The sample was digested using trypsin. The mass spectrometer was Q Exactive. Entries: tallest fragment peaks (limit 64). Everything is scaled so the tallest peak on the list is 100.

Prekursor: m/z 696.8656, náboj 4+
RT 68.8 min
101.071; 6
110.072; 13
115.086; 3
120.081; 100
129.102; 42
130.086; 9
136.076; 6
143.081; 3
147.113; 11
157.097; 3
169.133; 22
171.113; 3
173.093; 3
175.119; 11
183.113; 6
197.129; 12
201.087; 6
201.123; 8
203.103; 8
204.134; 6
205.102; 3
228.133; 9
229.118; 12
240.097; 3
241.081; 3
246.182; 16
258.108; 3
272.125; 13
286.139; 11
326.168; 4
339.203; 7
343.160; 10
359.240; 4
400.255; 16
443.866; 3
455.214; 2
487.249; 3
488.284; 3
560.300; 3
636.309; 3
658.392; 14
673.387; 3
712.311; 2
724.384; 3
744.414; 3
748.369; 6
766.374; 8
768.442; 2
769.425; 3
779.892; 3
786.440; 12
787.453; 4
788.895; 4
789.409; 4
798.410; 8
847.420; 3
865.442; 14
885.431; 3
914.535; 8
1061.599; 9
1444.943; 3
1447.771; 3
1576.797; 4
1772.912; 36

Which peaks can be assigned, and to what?
immonium Q 101.071
immonium F 120.081
immonium Y 136.076
internal-PV-CO 169.133
internal-GI 171.113
internal-EA-CO 173.093
y1 175.119
internal-TV-H2O 183.113
internal-PV 197.129
internal-EA 201.087
internal-TV 201.123
internal-VE 229.118
internal-EQ-H2O 240.097
internal-EQ 258.108
internal-PVE 326.168
y3 359.240
internal-PVEE 455.214
y4 488.284
y6 658.392
internal-PVEEEQ 712.311
y12²⁺ 724.384
b6-H2O 748.369
b6 766.374
y7-H2O 768.442
y7-NH3 769.425
y13-H2O²⁺ 779.892
y7 786.440
y13²⁺ 788.895
b7 865.442
y8 914.535
y9 1061.599
y12 1447.771
y13 1576.797
y15 1772.912

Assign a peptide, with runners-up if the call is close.
KYELMTVFPVEEEQFKQGIEALR (confidence 99%)